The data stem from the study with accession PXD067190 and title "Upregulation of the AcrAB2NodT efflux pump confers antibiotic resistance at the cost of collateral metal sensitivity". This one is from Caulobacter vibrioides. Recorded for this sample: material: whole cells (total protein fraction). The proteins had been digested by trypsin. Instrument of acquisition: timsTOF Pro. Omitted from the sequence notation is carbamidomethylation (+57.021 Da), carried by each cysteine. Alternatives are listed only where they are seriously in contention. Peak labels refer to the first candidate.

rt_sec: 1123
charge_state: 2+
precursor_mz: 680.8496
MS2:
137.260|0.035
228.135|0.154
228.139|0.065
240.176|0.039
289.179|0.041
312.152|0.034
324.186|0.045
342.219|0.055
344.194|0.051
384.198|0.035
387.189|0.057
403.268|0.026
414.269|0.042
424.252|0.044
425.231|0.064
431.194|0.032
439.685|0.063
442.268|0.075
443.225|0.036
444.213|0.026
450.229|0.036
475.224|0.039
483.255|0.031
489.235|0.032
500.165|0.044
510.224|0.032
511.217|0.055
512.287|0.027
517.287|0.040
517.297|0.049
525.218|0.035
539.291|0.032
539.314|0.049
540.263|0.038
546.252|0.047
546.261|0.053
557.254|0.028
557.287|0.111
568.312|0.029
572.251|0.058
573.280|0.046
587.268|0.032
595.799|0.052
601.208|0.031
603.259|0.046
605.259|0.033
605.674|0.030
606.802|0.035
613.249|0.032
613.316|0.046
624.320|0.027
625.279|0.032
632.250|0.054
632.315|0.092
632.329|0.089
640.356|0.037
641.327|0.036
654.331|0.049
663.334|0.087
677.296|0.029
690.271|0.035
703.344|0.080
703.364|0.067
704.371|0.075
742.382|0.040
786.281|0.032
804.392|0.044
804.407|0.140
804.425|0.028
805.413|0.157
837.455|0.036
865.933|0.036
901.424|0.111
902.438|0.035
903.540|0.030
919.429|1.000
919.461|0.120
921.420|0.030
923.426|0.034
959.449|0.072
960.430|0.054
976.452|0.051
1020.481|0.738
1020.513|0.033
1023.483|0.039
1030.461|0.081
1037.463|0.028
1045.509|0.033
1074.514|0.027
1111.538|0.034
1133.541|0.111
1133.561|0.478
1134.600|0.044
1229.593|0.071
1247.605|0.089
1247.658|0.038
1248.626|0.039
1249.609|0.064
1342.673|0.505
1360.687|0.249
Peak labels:
| m/z | ion |
|---|---|
| 517.297 | y5 |
| 632.329 | y6 +D |
| 703.364 | y7 +A |
| 804.407 | y8 +T |
| 919.429 | y9 +D |
| 1020.481 | y10 +T |
| 1133.561 | y11 +L |
| 1247.605 | y12 +N |
| 624.320 | y12++ |
| 228.135 | b2 +IN |
| 442.268 | b4 +LT |
| 557.287 | b5 +D |
| 959.449 | b9 |
| 901.424 | y9-H2O |
| 1229.593 | y12-H2O |
| 324.186 | b3-NH3 |
| 424.252 | b4-H2O |
| 425.231 | b4-NH3 |
| 539.291 | b5-H2O |
| 540.263 | b5-NH3 |
| 414.269 | a4 |
| 1360.687 | precursor |
Ranked matches:
1) INLTDTADDIAAK: very strong
Molecular formula: C57H97N15O23; Bond coverage: 9 of 12